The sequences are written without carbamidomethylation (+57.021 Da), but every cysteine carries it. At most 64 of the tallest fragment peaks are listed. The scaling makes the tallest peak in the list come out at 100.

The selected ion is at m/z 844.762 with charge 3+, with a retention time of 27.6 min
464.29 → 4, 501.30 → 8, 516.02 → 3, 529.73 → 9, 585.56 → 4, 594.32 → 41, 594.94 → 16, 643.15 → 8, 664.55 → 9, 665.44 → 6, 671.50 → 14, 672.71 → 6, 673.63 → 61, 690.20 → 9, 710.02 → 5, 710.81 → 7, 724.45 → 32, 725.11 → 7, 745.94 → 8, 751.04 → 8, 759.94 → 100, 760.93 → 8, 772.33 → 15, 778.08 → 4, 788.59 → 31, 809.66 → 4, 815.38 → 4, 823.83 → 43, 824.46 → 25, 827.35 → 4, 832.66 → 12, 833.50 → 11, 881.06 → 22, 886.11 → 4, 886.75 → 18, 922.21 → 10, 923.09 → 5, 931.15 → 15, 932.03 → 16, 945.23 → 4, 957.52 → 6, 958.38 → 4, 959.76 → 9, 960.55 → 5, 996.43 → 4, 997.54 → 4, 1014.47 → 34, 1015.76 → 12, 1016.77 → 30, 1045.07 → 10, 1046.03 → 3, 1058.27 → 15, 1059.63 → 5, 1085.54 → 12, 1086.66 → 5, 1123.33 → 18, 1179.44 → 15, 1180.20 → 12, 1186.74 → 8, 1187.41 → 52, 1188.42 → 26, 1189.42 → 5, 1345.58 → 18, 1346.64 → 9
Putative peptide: AETHNHPSAIEPYAGANTGLGGVIR (0.99)
Elemental formula: C109H170N34O36
Matched intensity: 72%
Bonds covered: 16 of 24
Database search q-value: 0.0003
Measured neutral mass: 2531.264 Da
Stretches of unproven order: A1-H6, P7-A9, G22-V23
Fragment annotation:
y5	501.30
b10 2+	529.73
b11 2+	594.32
b12 2+	643.15
y14 2+	673.63
b6	690.20
b13 2+	724.45
b14 2+	759.94
y8	772.33
b15 2+	788.59
b16 2+	823.83
b17 2+	881.06
y19 2+ or b18-H2O 2+	922.21
b18 2+	931.15
b9	945.23
y10	957.52
y10 isotope	958.38
b19 2+	959.76
y11-H2O	996.43
y11	1014.47
b20 2+	1016.77
b21 2+	1045.07
b10	1058.27
y12	1085.54
y12 isotope	1086.66
b23 2+	1123.33
b24 2+	1179.44
b11	1187.41
b11 isotope	1188.42
y14	1345.58
y14 isotope	1346.64

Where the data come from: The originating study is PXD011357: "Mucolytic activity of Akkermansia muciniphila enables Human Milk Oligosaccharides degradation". The biological material was derived from Akkermansia muciniphila ATCC BAA-835. Sample details: strain: Muc T (ATCC BAA-835); material: cells; genotype: wild type; medium: basal medium with 0.5% purified mucin; time: 15 h. The proteins had been digested by trypsin. Precursors were fragmented using CID; instrument: LTQ Orbitrap. Expect fragment mass errors of up to 0.5 m/z.